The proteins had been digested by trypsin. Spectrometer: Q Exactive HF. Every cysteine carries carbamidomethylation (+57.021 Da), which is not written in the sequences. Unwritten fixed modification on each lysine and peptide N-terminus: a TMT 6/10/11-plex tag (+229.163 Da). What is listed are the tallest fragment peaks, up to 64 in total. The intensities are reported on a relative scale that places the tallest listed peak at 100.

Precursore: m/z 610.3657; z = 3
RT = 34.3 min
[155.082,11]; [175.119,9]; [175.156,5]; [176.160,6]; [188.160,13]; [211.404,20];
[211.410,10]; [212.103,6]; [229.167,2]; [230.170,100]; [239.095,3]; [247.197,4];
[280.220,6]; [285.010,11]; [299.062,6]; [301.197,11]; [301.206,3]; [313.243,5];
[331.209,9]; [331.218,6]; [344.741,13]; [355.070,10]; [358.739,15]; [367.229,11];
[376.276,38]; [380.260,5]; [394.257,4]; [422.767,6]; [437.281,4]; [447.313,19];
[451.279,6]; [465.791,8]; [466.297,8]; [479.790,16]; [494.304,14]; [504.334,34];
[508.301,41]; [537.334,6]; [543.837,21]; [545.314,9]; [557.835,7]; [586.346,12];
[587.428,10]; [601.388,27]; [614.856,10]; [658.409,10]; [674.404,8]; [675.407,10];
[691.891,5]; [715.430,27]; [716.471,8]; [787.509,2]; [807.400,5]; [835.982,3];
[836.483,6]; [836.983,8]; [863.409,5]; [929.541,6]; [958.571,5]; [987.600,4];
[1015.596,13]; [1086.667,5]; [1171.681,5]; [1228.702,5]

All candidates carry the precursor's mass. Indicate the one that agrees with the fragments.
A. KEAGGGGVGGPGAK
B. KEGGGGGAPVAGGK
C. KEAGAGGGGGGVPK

Candidate A: KEAGGGGVGGPGAK. Matched b and y ions by option: 24 for A, 4 for B and 7 for C.

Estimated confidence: high, 99%
Ions assigned:
376.276 y1
447.313 y2
504.334 y3
601.388 y4
301.197 y4^2
658.409 y5
715.430 y6
587.428 b1
716.471 b2
358.739 b2^2
787.509 b3
394.257 b3^2
422.767 b4^2
451.279 b5^2
958.571 b6
479.790 b6^2
1015.596 b7
508.301 b7^2
557.835 b8^2
1171.681 b9
586.346 b9^2
1228.702 b10
614.856 b10^2
691.891 b12^2
987.600 a7
155.082 internal GP
212.103 internal GGP
230.170 whole tag